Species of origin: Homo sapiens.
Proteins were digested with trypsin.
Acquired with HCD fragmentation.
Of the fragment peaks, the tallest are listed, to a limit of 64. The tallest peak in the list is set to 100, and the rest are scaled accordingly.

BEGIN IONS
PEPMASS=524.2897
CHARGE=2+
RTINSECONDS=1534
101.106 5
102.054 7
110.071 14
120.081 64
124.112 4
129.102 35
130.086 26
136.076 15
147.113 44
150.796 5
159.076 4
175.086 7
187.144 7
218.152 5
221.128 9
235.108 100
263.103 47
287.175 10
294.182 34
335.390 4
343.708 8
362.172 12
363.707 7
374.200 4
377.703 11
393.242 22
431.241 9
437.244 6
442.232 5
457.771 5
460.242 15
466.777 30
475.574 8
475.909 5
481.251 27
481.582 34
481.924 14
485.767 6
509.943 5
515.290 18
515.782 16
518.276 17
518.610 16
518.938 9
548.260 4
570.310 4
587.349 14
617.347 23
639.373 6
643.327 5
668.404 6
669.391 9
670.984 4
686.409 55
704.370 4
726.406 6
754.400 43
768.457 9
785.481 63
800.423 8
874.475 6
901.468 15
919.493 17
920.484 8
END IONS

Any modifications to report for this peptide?
No, none to report.

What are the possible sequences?
- DFVVRHFK (99%)

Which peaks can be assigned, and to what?
147.113 [y1]; 294.182 [y2]; 431.241 [y3]; 686.409 [y5]; 343.708 [y5(2+)]; 785.481 [y6]; 393.242 [y6(2+)]; 466.777 [y7(2+)]; 263.103 [b2]; 362.172 [b3]; 754.400 [b6]; 377.703 [b6(2+)]; 901.468 [b7]; 129.102 [y1-18]; 130.086 [y1-17]; 570.310 [y4-17]; 768.457 [y6-17]; 442.232 [b7-18(2+)]; 235.108 [a2]; 726.406 [a6]; 515.290 [precursor-18(2+)]; 515.782 [precursor-17(2+)]; 101.106 [imm(K)]; 110.071 [imm(H)]; 120.081 [imm(F)]

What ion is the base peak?
The ion observed at m/z 235.108 is a2. It represents the first 2 residues (DF), charge 1+, minus CO.

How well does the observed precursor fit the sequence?
From the calculated m/z, 524.2904, an error of -1.2 ppm follows.